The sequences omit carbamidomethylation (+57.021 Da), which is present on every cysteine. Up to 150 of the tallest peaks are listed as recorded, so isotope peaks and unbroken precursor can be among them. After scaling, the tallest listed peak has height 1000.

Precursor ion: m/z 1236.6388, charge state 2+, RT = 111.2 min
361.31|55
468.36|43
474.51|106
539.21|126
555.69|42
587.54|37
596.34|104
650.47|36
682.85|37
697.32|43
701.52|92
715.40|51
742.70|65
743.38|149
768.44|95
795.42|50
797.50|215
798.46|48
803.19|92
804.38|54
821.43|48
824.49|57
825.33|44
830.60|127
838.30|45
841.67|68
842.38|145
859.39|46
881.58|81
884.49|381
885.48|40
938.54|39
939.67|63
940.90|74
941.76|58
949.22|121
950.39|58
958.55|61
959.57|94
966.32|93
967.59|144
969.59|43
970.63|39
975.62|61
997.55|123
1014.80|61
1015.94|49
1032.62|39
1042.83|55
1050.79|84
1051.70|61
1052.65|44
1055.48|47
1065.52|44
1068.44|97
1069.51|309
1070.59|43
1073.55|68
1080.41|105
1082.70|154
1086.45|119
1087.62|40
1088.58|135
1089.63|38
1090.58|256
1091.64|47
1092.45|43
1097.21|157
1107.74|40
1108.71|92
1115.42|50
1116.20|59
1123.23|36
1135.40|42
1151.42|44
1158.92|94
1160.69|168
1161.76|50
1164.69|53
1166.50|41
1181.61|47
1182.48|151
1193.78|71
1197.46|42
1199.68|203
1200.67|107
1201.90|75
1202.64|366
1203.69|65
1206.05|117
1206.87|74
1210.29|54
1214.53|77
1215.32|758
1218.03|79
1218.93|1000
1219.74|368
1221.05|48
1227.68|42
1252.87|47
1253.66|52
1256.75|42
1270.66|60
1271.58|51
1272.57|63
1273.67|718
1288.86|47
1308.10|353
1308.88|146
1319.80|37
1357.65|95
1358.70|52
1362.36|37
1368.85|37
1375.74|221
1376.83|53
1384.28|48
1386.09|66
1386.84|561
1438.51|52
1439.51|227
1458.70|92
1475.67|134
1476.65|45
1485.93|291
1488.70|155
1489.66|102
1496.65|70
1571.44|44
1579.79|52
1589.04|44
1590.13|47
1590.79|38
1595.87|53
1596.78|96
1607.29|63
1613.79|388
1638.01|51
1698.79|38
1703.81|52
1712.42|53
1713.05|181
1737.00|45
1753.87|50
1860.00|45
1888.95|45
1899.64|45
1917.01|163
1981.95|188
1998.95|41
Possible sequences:
1. QLENAGFVQVIANEEENLLVSR 0.99
Molecular formula: C107H174N30O37; Theoretical neutral mass: 2471.2656 Da; Share of listed intensity explained: 35%; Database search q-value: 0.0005; Source protein: Uncharacterized mitochondrial membrane protein FMP10 (FMP10, P40098); Residues: 89-110; Protein's organism: Saccharomyces cerevisiae; Neutral mass: 2471.263 Da
Annotated peaks:
| m/z | ion |
|---|---|
| 361.31 | y3+ |
| 474.51 | y4+ |
| 587.54 | y5+ |
| 701.52 | y6+ |
| 830.60 | y7+ |
| 959.57 | y8+ |
| 1088.58 | y9+ |
| 1202.64 | y10+ |
| 1273.67 | y11+ |
| 1386.84 | y12+ |
| 1485.93 | y13+ |
| 1613.79 | y14+ |
| 1713.05 | y15+ |
| 1860.00 | y16+ |
| 1917.01 | y17+ |
| 859.39 | b8+ |
| 1086.45 | b10+ |
| 1199.68 | b11+ |
| 1270.66 | b12+ |
| 1998.95 | b18+ |
| 1595.87 | y14-H2O+ |
| 1596.78 | y14-NH3+ |
| 468.36 | b4-NH3+ |
| 539.21 | b5-NH3+ |
| 596.34 | b6-NH3+ |
| 743.38 | b7-NH3+ |
| 842.38 | b8-NH3+ |
| 969.59 | b9-H2O+ |
| 1068.44 | b10-H2O+ |
| 1069.51 | b10-NH3+ |
| 1181.61 | b11-H2O+ |
| 1253.66 | b12-NH3+ |
| 1753.87 | b16-H2O+ |
| 1981.95 | b18-NH3+ |
| 1087.62 | b10+ M+1 |
| 1089.63 | y9+ M+1 |
| 1200.67 | b11+ M+1 |
| 1203.69 | y10+ M+1 |
| 1271.58 | b12+ M+1 |

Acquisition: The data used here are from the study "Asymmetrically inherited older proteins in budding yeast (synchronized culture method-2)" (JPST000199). Sample origin: Saccharomyces cerevisiae. The study seeks yeast proteins whose older copies are preferentially retained by mother cells at division, which may contribute to replicative aging. Virgin G1 cells were grown through one synchronized cycle while newly synthesized proteins were labelled with stable-isotope amino acids; mother and daughter cells were then separated and their proteomes analysed in three datasets, each fractionated. Virgin G1 cells cell-surface biotinylated, one synchronized cycle with stable-isotope amino acid labelling of new proteins; mothers and daughters separated; proteins fractionated (24 fractions) and analysed by LC-MS/MS on LTQ Orbitrap. Experimental condition: run type: fraction series; material: daughter cells; time: one synchronized cell cycle from virgin G1 cells; fraction: 3. Protease used: trypsin. Instrument = LTQ Orbitrap. Low-resolution MS/MS; allow 0.5 m/z on fragment masses.